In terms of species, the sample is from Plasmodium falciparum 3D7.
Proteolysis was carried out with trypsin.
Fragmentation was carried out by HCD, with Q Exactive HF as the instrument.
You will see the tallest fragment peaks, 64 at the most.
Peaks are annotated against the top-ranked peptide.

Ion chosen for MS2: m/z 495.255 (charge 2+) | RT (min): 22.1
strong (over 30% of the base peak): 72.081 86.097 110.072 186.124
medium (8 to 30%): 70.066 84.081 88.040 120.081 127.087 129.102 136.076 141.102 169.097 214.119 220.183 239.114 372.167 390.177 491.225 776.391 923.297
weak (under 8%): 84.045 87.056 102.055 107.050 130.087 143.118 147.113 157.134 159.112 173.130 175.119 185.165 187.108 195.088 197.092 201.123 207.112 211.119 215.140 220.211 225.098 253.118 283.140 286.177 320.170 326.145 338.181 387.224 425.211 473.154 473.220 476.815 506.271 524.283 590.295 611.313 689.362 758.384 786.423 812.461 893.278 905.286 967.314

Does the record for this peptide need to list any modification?
Negative.

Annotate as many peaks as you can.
{"253.118": "y2", "390.177": "y3", "491.225": "y4", "590.295": "y5", "689.362": "y6", "776.391": "y7", "214.119": "b2", "372.167": "y3-H2O", "758.384": "y7-H2O", "197.092": "b2-NH3", "283.140": "b3-H2O", "87.056": "a1", "186.124": "a2", "159.112": "int(VS-CO)", "169.097": "int(VS-H2O)", "173.130": "int(VT-CO)", "187.108": "int(VS)", "201.123": "int(VT)", "211.119": "int(TH-CO)", "225.098": "int(HS)", "239.114": "int(TH)", "286.177": "int(VSV)", "320.170": "int(VTH-H2O)", "326.145": "int(THS)", "338.181": "int(VTH)", "387.224": "int(SVVT)", "425.211": "int(VTHS)", "72.081": "imm(V)", "110.072": "imm(H)", "120.081": "imm(F)"}

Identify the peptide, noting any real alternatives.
{"NVSVVTHSF": 0.99}

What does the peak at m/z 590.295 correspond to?
The peak at m/z 590.295 is assigned to y5, which represents the last 5 residues (VTHSF), charge 1+.

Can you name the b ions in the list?
b2.

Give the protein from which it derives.
Rhoptry-associated leucine zipper-like protein 1 (PF3D7_0722200, Q8IBN1), residues 380 to 388.

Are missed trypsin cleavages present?
No.